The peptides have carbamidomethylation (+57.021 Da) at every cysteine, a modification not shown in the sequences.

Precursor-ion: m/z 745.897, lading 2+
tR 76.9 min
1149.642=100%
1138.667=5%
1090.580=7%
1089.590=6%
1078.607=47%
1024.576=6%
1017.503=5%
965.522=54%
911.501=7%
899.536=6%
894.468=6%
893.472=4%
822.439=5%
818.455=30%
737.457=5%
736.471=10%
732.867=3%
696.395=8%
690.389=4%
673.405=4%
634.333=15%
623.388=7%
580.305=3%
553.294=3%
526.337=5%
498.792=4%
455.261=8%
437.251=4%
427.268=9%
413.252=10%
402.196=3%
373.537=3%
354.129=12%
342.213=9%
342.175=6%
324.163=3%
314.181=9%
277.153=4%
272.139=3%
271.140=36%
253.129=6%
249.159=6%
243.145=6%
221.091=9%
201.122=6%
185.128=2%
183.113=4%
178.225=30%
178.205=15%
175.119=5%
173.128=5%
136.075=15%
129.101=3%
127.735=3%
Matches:
1. ISSNPVAK[+114.0429]IIYGD [90%]
PTMs: a diglycine remnant of ubiquitin on K8
Calculated monoisotopic mass: 1489.7777 Da
Matched intensity: 14%
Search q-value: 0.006
Protein match: E3 ubiquitin-protein ligase RNF213 (RNF213, Q63HN8)
Protein positions: 4709-4721
Species: Homo sapiens
Order taken from the database: I1-S2, S3-N4, P5-V6, Y11-D13
Marked peaks: 136.075 -> Y immonium, 354.129 -> y3, 911.501 -> b8, 201.122 -> b2, 1089.590 -> y9, 1024.576 -> b9, 894.468 -> b8-NH3, 822.439 -> y6, 173.128 -> a2, 183.113 -> b2-H2O, 893.472 -> y7, 402.196 -> b4, 580.305 -> y5

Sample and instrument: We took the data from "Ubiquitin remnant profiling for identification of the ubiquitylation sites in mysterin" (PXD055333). Sample origin: Homo sapiens. Recorded for this sample: strain: HEK293T; material: cells; genotype: mysterin wild type overexpression; extract: K-ε-GG ubiquitin remnant peptide enrichment. The digesting enzyme was trypsin. Spectra were recorded on Orbitrap Fusion Lumos using HCD fragmentation.